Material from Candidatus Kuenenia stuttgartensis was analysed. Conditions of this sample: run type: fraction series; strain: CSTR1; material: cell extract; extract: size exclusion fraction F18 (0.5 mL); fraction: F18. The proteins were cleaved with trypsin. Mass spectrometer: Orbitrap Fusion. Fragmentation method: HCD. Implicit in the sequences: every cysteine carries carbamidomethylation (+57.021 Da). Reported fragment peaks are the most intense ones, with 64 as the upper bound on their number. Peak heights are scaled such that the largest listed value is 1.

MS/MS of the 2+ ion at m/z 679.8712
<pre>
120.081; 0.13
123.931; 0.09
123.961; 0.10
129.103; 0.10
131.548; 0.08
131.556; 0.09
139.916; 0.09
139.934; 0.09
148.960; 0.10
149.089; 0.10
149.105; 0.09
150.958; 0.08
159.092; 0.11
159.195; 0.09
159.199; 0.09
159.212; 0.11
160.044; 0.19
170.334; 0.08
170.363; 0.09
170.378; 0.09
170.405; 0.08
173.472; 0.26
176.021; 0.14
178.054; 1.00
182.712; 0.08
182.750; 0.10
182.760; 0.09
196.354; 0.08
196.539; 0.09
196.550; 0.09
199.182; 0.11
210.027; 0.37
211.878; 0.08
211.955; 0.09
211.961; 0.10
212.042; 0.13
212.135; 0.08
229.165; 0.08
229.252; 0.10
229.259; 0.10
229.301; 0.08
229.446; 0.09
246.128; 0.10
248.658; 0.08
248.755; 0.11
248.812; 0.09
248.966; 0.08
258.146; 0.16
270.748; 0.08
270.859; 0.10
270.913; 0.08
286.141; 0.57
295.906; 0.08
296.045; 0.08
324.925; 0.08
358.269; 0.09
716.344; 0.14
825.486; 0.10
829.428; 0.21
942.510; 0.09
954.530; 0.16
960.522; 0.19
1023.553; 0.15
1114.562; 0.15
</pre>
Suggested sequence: DGLIANKIECIL (0.85) or other (0.15)
PTMs: only the fixed ones | Monoisotopic mass: 1357.7275 Da | Explained intensity: 17% | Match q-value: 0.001 | Protein: Homoserine dehydrogenase (hom, Q1Q4Z4) | Position in protein: 145-156 | Cleavage: one end was not made by the enzyme | Order taken from the database: D1-L3, A5-I8
Peaks accounted for:
y8	960.522
b3 +DGL	286.141
b8	825.486
b9 +E	954.530
b10 +C	1114.562
y8-H2O	942.510
a3	258.146